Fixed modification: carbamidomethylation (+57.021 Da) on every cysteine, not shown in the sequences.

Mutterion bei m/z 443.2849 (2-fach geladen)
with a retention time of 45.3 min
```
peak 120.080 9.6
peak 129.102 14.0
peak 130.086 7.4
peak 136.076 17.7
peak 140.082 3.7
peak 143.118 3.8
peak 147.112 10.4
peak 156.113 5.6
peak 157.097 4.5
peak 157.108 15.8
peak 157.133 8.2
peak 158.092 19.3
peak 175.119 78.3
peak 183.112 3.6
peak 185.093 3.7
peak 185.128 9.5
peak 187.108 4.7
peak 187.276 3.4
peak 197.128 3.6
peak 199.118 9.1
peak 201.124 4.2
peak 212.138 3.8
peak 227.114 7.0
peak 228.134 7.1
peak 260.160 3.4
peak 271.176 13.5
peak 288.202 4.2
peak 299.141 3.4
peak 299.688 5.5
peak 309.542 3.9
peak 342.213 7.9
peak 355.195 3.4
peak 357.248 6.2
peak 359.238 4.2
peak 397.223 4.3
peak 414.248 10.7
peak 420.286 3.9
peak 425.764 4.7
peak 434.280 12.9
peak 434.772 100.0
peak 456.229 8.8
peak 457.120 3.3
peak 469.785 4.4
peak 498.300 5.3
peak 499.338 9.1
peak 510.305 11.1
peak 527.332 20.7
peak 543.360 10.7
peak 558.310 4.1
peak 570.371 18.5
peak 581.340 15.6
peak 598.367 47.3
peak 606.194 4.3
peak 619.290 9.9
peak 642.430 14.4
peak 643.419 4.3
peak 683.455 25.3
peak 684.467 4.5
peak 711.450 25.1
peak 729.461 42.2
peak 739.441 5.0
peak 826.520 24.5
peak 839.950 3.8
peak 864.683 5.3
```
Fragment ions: {"y1": 175.119, "y2": 288.202, "y3": 359.238, "y5": 543.360, "y6": 642.430, "y7": 729.461, "b4": 414.248, "b5": 527.332, "b6": 598.367, "b6(2+)": 299.688, "b7": 711.450, "y1-H2O": 157.108, "y1-NH3": 158.092, "y2-NH3": 271.176, "y3-NH3": 342.213, "b2-NH3": 227.114, "b4-NH3": 397.223, "b5-NH3": 510.305, "b6-NH3": 581.340, "a5": 499.338, "a6": 570.371, "a7": 683.455, "p-H2O(2+)": 434.280, "p-NH3(2+)": 434.772, "internal AI-CO": 157.133, "internal AI": 185.128, "internal SV": 187.108}
Hits:
- RSVAIALR [0.99]
Calculated monoisotopic mass: 884.5556 Da; Cleavages seen: 7 of 7; Neutral mass: 884.555 Da

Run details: Digest: trypsin. Fragmentation: HCD; instrument: Q Exactive.